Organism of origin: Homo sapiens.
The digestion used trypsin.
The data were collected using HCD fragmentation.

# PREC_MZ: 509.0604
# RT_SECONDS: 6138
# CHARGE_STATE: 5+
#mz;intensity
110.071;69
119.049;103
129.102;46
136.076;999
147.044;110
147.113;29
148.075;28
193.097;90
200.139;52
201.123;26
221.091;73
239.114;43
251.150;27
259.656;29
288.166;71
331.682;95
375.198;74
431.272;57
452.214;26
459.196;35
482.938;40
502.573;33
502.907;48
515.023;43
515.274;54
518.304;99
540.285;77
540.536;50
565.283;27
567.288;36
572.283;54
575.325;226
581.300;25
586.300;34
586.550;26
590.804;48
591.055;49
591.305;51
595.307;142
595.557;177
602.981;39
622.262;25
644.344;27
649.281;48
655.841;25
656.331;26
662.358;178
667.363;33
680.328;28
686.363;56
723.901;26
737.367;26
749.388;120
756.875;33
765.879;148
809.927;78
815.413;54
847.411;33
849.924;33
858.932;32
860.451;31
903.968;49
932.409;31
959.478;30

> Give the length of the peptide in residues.
A total of 24 residues.

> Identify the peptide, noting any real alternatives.
1) YGYTHLSTGDLLRSEVSSGSARGK | high, 99%

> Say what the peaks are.
136.076 is imm Y, 575.325 is y6, 662.358 is y7, 749.388 is y8, 518.304 is y5, 331.682 is y7++, 193.097 is a2, 809.927 is y16++, 540.285 is y16+++, 375.198 is y8++, 221.091 is b2, 288.166 is y6++, 110.071 is imm H, 431.272 is y4, 686.363 is y20+++, 903.968 is y18++, 129.102 is y1-H2O, 239.114 is int TH, 482.938 is y14+++, 602.981 is y18+++, 459.196 is int GYTH, 667.363 is y13++, 847.411 is b15++, 860.451 is y17++, 259.656 is y5++, 147.113 is y1, 644.344 is y7-H2O, 251.150 is int HL, 201.123 is int LS, 723.901 is y14++, 622.262 is b5

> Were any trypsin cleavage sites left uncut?
Missed sites: 2, after R13 and R22.